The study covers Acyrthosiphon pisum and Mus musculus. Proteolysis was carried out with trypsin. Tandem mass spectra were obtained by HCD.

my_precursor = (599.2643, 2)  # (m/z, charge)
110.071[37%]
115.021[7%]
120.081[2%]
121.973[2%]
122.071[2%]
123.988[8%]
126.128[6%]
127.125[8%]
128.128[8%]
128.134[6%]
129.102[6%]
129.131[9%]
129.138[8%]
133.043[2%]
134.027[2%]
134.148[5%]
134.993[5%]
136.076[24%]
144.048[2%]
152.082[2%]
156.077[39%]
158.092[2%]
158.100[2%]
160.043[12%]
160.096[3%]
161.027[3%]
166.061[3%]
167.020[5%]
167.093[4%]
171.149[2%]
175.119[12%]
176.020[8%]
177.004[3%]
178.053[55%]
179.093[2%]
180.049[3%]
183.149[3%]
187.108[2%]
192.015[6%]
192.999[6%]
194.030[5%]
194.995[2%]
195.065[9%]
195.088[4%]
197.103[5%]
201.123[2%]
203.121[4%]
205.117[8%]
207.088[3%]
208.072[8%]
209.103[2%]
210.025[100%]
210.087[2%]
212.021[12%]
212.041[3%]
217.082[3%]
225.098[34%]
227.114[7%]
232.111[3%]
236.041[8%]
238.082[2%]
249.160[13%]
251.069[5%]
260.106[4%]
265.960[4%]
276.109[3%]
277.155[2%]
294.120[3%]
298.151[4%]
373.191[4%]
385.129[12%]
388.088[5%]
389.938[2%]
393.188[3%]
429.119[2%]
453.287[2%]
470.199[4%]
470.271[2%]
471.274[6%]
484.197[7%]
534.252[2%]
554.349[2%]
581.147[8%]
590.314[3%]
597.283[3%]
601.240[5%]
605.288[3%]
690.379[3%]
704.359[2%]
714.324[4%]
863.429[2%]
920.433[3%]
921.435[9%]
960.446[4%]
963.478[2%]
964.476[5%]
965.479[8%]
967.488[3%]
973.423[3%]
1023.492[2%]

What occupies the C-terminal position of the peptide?
It is histidine (H).

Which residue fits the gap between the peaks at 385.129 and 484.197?
The observed gap, 99.068, agrees with the residue mass of valine (V), 99.068.

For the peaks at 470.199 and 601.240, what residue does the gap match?
The difference is 131.041, which corresponds to methionine (M), residue mass 131.040.

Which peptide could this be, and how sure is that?
SHC[Carbamidomethyl]VLMGDAAH
Confidence in the match: good, 90%
Runners-up: nothing close

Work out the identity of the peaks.
y1 at 156.08, imm H at 110.07, b2 at 225.10, b3 at 385.13, b4 at 484.20, y2 at 227.11, a2 at 197.10, y6 at 601.24, y3 at 298.15, C[Carbamidomethyl]VL internal at 373.19, y7 at 714.32, y5 at 470.20, y9 at 973.42, b2-H2O at 207.09, b5 at 597.28, y2-H2O at 209.10, imm C(cam) at 133.04

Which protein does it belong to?
Kynurenine 3-monooxygenase (Kmo, Q91WN4, Mus musculus), residues 297 to 307.